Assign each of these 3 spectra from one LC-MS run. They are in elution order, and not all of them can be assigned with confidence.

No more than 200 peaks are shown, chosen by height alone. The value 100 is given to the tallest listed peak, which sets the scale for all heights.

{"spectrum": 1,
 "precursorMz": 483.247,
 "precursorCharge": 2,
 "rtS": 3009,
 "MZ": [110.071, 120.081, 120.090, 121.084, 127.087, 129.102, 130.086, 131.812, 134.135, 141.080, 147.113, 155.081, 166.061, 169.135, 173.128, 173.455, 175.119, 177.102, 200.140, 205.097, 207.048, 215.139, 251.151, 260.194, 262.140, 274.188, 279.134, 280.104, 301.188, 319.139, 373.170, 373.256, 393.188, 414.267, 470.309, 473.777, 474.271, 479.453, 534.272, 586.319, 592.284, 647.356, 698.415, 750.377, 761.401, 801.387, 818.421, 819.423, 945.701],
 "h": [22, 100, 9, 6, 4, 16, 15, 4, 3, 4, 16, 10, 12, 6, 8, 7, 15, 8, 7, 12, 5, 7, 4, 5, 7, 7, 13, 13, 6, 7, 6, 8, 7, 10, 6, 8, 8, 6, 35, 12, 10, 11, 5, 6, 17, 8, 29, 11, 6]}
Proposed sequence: FGNIC[+58.0055]VVR, fairly confident, 90%
Peak annotations:
y1 175.119
y2 274.188
y3 373.256
y4 534.272
y5 647.356
y6 761.401
y7 818.421
b2 205.097
b3 319.139
y7-17 801.387
a2 177.102
imm. F 120.081
imm. F 13C 121.084
y7 13C 819.423

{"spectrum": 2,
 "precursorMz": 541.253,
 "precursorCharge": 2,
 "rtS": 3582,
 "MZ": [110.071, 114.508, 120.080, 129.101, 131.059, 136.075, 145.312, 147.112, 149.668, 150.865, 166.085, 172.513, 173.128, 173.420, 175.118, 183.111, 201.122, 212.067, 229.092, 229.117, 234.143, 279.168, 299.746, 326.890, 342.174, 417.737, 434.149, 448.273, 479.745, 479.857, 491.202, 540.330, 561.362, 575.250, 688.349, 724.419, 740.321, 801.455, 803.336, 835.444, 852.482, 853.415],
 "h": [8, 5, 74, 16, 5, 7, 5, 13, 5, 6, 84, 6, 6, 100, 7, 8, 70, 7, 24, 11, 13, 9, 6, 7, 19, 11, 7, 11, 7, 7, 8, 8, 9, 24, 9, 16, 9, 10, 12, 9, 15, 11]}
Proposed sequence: NNLKDC[+58.0055]GLF, fairly confident, 90%
Peak annotations:
y1 166.085
y2 279.168
y6 740.321
y7 853.415
b2 229.092
b3 342.174
b7 803.336
b2-17 212.067
imm. F 120.080

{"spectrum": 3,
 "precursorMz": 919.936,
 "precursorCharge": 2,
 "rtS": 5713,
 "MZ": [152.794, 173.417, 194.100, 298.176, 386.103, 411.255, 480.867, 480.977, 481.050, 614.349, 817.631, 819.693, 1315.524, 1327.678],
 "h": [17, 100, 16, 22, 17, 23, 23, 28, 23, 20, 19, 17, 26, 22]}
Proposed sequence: SPLIIFSDC[+58.0055]NMENAVK, tentative, 60%
Peak annotations:
y11 1315.524
b3 298.176
b4 411.255

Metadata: organism=Mus musculus. Protease for the digest: trypsin. Spectrometer: Orbitrap Fusion.